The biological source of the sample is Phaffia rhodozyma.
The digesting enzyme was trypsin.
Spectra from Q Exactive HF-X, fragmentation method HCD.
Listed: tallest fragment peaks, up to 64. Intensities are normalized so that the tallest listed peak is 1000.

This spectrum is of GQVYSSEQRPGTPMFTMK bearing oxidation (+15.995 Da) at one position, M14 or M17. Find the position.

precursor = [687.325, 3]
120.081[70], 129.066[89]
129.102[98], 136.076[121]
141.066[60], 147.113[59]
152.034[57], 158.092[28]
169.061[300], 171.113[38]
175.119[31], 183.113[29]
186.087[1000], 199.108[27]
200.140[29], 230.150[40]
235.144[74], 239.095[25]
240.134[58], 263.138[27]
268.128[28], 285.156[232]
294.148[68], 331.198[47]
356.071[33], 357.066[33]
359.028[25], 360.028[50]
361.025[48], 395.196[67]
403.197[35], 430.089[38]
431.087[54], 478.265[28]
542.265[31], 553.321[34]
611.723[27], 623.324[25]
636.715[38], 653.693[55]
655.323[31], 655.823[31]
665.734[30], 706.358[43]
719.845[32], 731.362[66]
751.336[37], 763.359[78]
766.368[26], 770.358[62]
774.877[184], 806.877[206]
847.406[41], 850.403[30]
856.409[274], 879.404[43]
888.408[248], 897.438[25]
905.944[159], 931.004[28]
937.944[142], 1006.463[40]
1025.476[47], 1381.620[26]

Localized to M17: GQVYSSEQRPGTPMFTM[Oxidation]K. The observation of y2 at 294.148, y3 at 395.196 and y4 at 542.265 is consistent with M17 and inconsistent with M14.

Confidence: firm
Interpreted peaks: 186.09 = b2; 169.06 = b2-NH3; 856.41 = y15-CH4SO++; 888.41 = y15++; 285.16 = b3; 806.88 = y14++; 774.88 = y14-CH4SO++; 905.94 = y16-CH4SO++; 937.94 = y16++; 136.08 = imm Y; 129.10 = y1-H2O; 763.36 = y13++; 235.14 = int VY-CO; 120.08 = imm F; 294.15 = y2; 395.20 = y3; 731.36 = y13-CH4SO++; 770.36 = y6; 147.11 = y1; 331.20 = y3-CH4SO; 1025.48 = y9; 879.40 = y15-H2O++; 706.36 = y6-CH4SO; 230.15 = y2-CH4SO; 171.11 = int TP-CO; 719.85 = y12++; 542.27 = y4; 655.82 = y11++ isotope; 655.32 = y11++; 158.09 = a2; 478.27 = y4-CH4SO; 268.13 = b3-NH3; 263.14 = int VY; 199.11 = int TP; 623.32 = y11-CH4SO++